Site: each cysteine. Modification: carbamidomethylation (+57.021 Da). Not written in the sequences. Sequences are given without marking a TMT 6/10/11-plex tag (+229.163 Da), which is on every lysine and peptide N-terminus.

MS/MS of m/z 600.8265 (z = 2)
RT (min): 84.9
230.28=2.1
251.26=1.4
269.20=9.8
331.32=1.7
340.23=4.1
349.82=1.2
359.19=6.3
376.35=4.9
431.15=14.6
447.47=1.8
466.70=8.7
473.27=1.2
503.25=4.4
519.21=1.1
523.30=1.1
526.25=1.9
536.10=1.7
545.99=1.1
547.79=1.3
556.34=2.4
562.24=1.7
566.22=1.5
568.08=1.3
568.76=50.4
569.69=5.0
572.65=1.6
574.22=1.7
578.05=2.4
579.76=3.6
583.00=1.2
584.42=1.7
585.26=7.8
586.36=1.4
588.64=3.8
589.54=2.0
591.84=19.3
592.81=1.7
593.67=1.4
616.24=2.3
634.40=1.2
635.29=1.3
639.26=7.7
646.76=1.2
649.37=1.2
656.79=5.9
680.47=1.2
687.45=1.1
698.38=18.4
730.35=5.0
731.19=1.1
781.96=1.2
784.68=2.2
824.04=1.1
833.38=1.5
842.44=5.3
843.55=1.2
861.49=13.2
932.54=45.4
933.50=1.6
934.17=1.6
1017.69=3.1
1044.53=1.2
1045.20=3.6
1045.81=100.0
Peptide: EPEIYAIH, 0.99
Monoisotopic mass: 1199.6389 Da; Error: -0.4 ppm; Intensity explained: 34%; Cleavages seen: 5 of 7; Protein match: Aminoacyl-histidine dipeptidase (PAPYR_4967, A0ABQ8UIW2); Residues: 436-443; Cleavage: one end was not made by the enzyme
Peak identities: y2 (269.20) | y3 (340.23) | b1 (359.19) | y4 (503.25) | b3 (585.26) | b3 iso1 (586.36) | precursor-H2O++ (591.84) | y5 (616.24) | b4 (698.38) | y7 (842.44) | y7 iso1 (843.55) | b5 (861.49) | b6 (932.54) | b6 iso1 (933.50)

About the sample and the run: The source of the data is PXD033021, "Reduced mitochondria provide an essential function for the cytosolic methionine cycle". Derived from Paratrimastix pyriformis. Sample details: material: cells; tmt channels: differential centrifugation subcellular fractions (LOPIT). Cleavage enzyme: trypsin. The instrument was Orbitrap Fusion, and the fragmentation method was CID. Expect fragment mass errors of up to 0.5 m/z.